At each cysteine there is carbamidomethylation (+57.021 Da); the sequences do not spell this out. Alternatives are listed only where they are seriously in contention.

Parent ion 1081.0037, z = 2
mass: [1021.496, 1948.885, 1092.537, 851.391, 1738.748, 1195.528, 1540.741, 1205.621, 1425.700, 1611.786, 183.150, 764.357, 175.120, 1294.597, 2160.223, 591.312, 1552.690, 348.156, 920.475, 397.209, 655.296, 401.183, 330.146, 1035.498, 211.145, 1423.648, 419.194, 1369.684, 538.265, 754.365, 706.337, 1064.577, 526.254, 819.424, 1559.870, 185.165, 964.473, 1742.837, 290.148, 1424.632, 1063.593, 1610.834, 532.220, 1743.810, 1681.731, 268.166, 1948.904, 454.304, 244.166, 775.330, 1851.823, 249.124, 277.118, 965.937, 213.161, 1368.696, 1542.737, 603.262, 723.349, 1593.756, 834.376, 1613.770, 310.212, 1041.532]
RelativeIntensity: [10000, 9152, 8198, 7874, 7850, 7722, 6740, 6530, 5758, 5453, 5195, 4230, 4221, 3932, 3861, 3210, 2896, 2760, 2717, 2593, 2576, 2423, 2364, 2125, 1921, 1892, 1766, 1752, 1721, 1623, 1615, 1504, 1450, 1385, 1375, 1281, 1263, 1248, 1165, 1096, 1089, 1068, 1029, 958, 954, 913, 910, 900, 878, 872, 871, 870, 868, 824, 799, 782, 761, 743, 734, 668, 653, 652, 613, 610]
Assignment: EFAAMAN[Deamidated]GYLAGISPEAYER
Probability correct: 0.99
Chemical formula: C96H141N23O32S; Calculated monoisotopic mass: 2159.9834 Da; Organism: Streptomyces rimosus; Measured neutral mass: 2159.993 Da; Order not shown by the fragments: E1-F2, P15-E16, A17-E19
Explained peaks: y1 (175.120), a2 (249.124), b2 (277.118), internal FAA (290.148), b3-H2O (330.146), b3 (348.156), b4-H2O (401.183), b4 (419.194), b5-H2O (532.220), y4 (538.265), b6-H2O (603.262), y6 (764.357), y7-NH3 (834.376), y7 (851.391), y8 (964.473), y9 (1021.496), y10 (1092.537), y11 (1205.621), y12 (1368.696), y13 (1425.700), y14 (1540.741), y15-H2O (1593.756), y15 (1611.786), y16 (1742.837)

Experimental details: Sample species: Streptomyces rimosus subsp. rimosus. Recorded for this sample: material: cells. The protease here was trypsin. Instrument used: Q Exactive HF. Fragment peaks have been charge-reduced to 1+ wherever their charge could be determined.